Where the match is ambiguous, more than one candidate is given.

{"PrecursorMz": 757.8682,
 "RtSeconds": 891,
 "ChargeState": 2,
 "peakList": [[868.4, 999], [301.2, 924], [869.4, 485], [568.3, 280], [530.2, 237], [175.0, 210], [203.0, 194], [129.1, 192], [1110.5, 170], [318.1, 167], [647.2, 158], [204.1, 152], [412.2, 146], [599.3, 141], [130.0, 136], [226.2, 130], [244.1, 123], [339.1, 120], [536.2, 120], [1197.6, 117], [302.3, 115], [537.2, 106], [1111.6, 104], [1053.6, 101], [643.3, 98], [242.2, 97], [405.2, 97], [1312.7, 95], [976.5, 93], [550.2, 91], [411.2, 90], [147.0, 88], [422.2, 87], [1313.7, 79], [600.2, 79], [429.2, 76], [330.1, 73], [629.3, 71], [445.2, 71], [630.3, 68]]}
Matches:
1. MADSGGQPQITQPGK	99%
Mods: none
Formula: C62H103N19O23S
Calculated mass: 1513.7195 Da
Precursor mass error: +1.6 ppm
Intensity explained: 75%
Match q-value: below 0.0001
Ions assigned: y1 147.0, y2 204.1, y3 301.2, y4 429.2, y5 530.2, y6 643.3, y8 868.4, y10 1053.6, y11 1110.5, y12 1197.6, y12++ 599.3, y13 1312.7, b2 203.0, b3 318.1, b4 405.2, b7 647.2, y1-H2O 129.1, y4-H2O 411.2, y4-NH3 412.2, b5-NH3 445.2, b7-H2O 629.3, a2 175.0, y8 M+1 869.4, y11 M+1 1111.6, y13 M+1 1313.7

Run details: The analysed material came from Xenopus laevis. Sample details: material: egg extract; extract: biotinylated H3.3 N-terminal tail peptide pull-down, streptavidin beads. Enzyme used for proteolysis: trypsin. Spectra were recorded on Orbitrap Fusion using HCD fragmentation. Low-resolution MS/MS; allow 0.5 m/z on fragment masses.